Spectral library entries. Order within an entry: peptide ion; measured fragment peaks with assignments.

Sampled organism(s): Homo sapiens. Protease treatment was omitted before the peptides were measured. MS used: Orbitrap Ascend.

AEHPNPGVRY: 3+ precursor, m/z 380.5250
[110.07, 875] [Imm-H]
[115.09, 155]
[120.08, 174]
[129.10, 588]
[133.09, 569]
[136.08, 975] [Imm-Y]
[151.08, 162]
[152.06, 267]
[155.08, 188]
[158.47, 124]
[165.05, 148]
[177.11, 289]
[179.13, 377]
[182.08, 258] [y1]
[195.12, 289]
[212.10, 191]
[214.63, 206]
[221.10, 168]
[223.28, 122]
[223.53, 141]
[226.41, 126]
[230.87, 160]
[234.14, 194]
[235.12, 206]
[239.15, 280]
[242.87, 149]
[249.10, 317]
[267.11, 661]
[271.10, 149]
[274.19, 226]
[283.18, 10000]
[300.20, 194]
[302.85, 149]
[320.14, 433] [b3-H2O]
[320.18, 222]
[321.16, 188] [y2-NH3]
[327.09, 155]
[331.21, 400]
[338.15, 756] [b3]
[338.18, 257] [y2]
[355.24, 515]
[362.13, 168]
[362.16, 507]
[362.20, 281]
[370.21, 308]
[374.54, 162]
[428.26, 254]
[437.25, 751] [y3]
[470.25, 348]
[494.27, 2290] [y4]
[504.22, 291]
[505.26, 779]
[511.56, 181]
[549.24, 757] [b5]
[591.33, 3535] [y5]
[600.37, 277]
[628.36, 187]
[706.79, 180]
[716.34, 219]
[802.42, 324] [y7]
[846.46, 851]
[847.45, 233]
[909.11, 202]
[1010.53, 3069]
Assignment confidence: firm

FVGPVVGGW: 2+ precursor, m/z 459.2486
[127.09, 657]
[135.04, 488]
[137.06, 321]
[146.06, 562]
[155.08, 365]
[159.09, 2822] [Imm-W]
[169.13, 1169]
[177.11, 654]
[187.09, 839] [y1-H2O]
[188.07, 10000]
[195.12, 370]
[197.13, 512]
[199.11, 381]
[205.10, 5252] [y1]
[217.08, 478]
[219.15, 2114] [a2]
[221.08, 390]
[226.15, 924]
[239.15, 2144]
[244.11, 632] [y2-H2O]
[254.15, 981] [internal VGP]
[259.12, 648]
[262.12, 3084] [y2]
[263.15, 699]
[265.16, 3785]
[273.20, 443]
[296.20, 430] [internal PVV]
[304.17, 405] [b3]
[305.16, 549]
[308.20, 570]
[319.14, 1856] [y3]
[325.22, 1733]
[342.18, 325]
[349.18, 517]
[353.22, 935] [internal VGPV]
[356.20, 320]
[373.22, 359] [a4]
[377.18, 540]
[387.16, 350]
[393.21, 618]
[397.20, 557]
[401.22, 566] [b4]
[405.13, 324]
[405.17, 761]
[405.21, 688]
[407.27, 482]
[418.21, 1086] [y4]
[423.14, 591]
[423.18, 1123]
[423.22, 748]
[427.27, 461]
[431.22, 793]
[437.23, 689]
[441.15, 905]
[441.19, 1971]
[441.23, 763]
[455.27, 789]
[472.29, 1137] [a5]
[481.26, 1276]
[493.28, 818]
[500.29, 1075] [b5]
[525.29, 857]
[569.31, 435]
[599.36, 569] [b6]
Assignment confidence: firm

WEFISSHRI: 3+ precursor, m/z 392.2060
[120.08, 7705] [Imm-F]
[124.04, 797]
[129.10, 4275]
[130.07, 1099]
[133.09, 624]
[141.07, 2042]
[150.03, 4419]
[159.08, 1458]
[159.09, 3269] [Imm-W]
[166.09, 1305]
[170.06, 6890]
[187.07, 596]
[199.18, 1765]
[213.13, 649] [y3^2+]
[231.11, 1094]
[233.16, 2561]
[242.19, 525]
[244.21, 2256]
[246.18, 982]
[249.12, 1903]
[258.14, 795]
[263.15, 2041]
[271.14, 643]
[277.12, 545]
[279.17, 742]
[279.66, 472]
[288.20, 614] [y2]
[297.04, 9463]
[299.10, 937]
[300.17, 1019] [y5^2+]
[321.11, 490]
[339.13, 1034]
[357.14, 1838]
[369.19, 792]
[374.17, 1015]
[374.20, 1125]
[375.15, 963]
[399.21, 473]
[418.18, 552]
[425.26, 1602] [y3]
[431.20, 1041]
[468.23, 538] [internal SSHR]
[482.27, 533]
[485.76, 798] [y8-H2O^2+]
[486.24, 1337]
[512.29, 3777] [y4]
[581.31, 868] [y5-H2O]
[599.33, 10000] [y5]
[601.34, 635]
[613.27, 703]
[629.34, 2322]
[630.30, 7197]
[712.41, 2496] [y6]
[714.43, 2524]
[722.50, 2666]
[742.42, 4446]
[761.34, 1559]
[880.41, 2812]
[888.53, 1091]
[908.41, 1361]
[981.46, 724]
[987.60, 1782]
[991.44, 1321]
[1157.58, 846]
Assignment confidence: firm